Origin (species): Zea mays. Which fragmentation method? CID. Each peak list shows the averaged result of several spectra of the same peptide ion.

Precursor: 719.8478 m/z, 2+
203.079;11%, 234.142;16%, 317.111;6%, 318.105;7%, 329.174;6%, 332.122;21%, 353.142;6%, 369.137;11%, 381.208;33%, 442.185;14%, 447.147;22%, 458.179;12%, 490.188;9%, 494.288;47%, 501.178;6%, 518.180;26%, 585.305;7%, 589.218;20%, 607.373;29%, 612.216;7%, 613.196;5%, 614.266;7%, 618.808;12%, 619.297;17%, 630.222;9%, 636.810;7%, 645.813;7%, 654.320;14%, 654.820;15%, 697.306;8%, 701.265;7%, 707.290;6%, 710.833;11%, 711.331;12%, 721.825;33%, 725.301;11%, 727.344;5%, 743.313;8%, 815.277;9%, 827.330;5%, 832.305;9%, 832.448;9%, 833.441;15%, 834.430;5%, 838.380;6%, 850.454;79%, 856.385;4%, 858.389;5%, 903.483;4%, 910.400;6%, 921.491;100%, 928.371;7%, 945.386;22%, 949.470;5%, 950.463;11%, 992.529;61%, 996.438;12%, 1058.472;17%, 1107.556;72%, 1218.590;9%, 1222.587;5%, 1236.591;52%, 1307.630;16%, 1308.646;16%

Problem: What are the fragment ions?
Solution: 234.14: y2 +SK; 381.21: y3 +F; 494.29: y4 +L; 607.37: y5 +L; 850.45: y7 +EN; 921.49: y8 +A; 992.53: y9 +A; 1107.56: y10 +D; 1236.59: y11 +E; 618.81: y11^2+; 1307.63: y12 +A; 654.32: y12^2+; 203.08: b2 +MA; 332.12: b3 +E; 447.15: b4 +D; 518.18: b5 +A; 589.22: b6 +A; 832.31: b8 +EN; 945.39: b9 +L; 1058.47: b10 +L; 832.45: y7-18; 833.44: y7-17; 903.48: y8-18; 1218.59: y11-18; 645.81: y12-17^2+; 815.28: b8-17; 928.37: b9-17; 490.19: a5; 710.83: precursor-18^2+; 711.33: precursor-17^2+; 654.82: y12^2+ M+1; 834.43: y7-17 M+1; 1308.65: y12 M+1

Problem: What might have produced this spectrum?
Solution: MAEDAAENLLFSK, probability 0.99

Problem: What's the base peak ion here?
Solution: m/z 921.491 is due to y8, that is, the last 8 residues (AENLLFSK), charge 1+.